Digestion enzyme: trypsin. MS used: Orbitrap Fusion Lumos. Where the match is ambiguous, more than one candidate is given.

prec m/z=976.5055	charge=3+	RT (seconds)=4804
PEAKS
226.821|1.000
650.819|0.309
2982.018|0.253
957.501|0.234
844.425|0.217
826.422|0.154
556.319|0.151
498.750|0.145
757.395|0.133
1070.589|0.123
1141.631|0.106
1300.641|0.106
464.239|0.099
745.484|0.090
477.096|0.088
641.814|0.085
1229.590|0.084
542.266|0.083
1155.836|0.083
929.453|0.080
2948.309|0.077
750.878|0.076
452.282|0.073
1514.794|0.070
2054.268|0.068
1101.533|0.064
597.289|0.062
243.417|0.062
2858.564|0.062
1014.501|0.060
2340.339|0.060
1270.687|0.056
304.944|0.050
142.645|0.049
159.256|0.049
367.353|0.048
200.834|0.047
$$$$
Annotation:
  556.32 y5
  757.40 y7
  844.43 y8
  957.50 y9
  1070.59 y10
  1141.63 y11
  1514.79 y15
  452.28 b1
  826.42 b5
  1014.50 b7
  1101.53 b8
  1229.59 b9
  1300.64 b10
Putative peptide: (+304.21)-FTGSETSSQALSSAQAIISSNPGLNR - 99%
Elemental formula: C117[13C]7H204N34[15N]2O45; Precursor error: -0.3 ppm; Intensity explained: 34%; Bond coverage: 13 of 25; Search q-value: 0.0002